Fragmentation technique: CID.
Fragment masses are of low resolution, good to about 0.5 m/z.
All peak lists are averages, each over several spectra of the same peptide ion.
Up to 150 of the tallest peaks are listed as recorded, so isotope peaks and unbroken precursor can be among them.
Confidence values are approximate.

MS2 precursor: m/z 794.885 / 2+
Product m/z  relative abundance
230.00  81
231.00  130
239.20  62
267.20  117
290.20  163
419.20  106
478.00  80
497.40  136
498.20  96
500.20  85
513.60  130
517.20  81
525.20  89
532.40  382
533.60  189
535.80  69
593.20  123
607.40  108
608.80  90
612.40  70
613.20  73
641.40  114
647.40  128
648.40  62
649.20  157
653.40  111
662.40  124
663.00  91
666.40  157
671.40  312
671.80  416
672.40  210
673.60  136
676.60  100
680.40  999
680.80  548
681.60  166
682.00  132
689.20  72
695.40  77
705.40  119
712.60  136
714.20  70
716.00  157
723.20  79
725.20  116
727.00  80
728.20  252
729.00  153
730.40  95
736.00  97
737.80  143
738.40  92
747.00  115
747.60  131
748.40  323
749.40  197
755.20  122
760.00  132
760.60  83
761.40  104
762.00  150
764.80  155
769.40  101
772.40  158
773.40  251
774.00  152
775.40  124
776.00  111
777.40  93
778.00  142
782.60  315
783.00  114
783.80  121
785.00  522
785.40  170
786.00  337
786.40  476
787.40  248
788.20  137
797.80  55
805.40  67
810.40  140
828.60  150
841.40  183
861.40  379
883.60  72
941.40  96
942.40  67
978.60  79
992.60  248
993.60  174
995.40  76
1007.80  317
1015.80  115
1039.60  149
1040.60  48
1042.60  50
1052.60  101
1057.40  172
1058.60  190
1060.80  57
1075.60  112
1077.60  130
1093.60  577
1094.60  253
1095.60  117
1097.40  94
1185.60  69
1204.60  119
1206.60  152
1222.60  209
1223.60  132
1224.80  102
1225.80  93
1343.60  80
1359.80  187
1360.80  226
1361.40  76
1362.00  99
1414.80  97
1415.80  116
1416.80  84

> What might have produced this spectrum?
TKHETMITDLEDR (0.99)

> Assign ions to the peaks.
680.40 y11 2+, 1093.60 y9, 532.40 y4, 861.40 y7, 748.40 y6, 1094.60 y9 M+1, 992.60 y8, 1222.60 y10, 749.40 y6 M+1, 1359.80 y11, 841.40 b7, 993.60 y8 M+1, 290.20 y2, 1039.60 b9-H2O, 1223.60 y10 M+1, 647.40 y5, 419.20 y3, 1414.80 b12, 648.40 y5 M+1